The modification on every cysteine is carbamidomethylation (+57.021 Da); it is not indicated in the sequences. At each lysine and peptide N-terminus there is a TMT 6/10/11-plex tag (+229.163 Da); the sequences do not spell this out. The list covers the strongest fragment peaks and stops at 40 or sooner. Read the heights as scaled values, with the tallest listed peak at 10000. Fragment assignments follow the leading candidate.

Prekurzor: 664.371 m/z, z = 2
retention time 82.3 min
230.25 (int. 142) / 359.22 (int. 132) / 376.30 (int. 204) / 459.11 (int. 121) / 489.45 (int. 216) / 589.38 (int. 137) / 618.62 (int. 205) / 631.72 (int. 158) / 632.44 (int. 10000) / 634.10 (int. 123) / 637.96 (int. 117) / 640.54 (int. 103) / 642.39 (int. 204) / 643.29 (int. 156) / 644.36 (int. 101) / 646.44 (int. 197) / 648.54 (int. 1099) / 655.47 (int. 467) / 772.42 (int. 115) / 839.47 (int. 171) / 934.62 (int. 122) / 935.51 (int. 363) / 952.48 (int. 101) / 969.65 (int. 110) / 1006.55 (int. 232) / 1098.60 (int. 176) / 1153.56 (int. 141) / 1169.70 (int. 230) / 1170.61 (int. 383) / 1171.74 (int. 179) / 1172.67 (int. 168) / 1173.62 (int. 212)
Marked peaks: y1 +K at 376.30, y2 +L at 489.45, y3 +E at 618.62, b5 at 839.47, b6-17 at 935.51, parent-18(2+) at 655.47
Suggested sequence: EM[+15.9949]GFELK - 90%
Modified residues: oxidation on M2 | Elemental formula: C54[13C]8H100N10[15N]2O17S | Theoretical neutral mass: 1326.7259 Da | Matched intensity: 10% | Bonds covered: 3 of 6 | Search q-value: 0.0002 | Protein match: Ubiquitin-associated protein 1 (UBAP1, Q9NZ09) | Residues: 469-475 | Species: Homo sapiens | Stretches of unproven order: E1-F4

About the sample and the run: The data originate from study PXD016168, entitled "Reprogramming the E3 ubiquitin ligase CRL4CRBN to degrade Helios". The sample material stems from Homo sapiens. Experimental condition: run type: fraction series; strain: Jurkat; material: cells; health: T-cell acute lymphoblastic leukemia cell line; time: 4 hours; tmt channels: vehicle (DMSO) x3, ALV1 1 µM, ALV2 1 µM; fraction: 20. Protease: trypsin. The instrument in this experiment was Orbitrap Fusion Lumos; ions were fragmented by CID. Fragment m/z values are accurate only to about 0.5.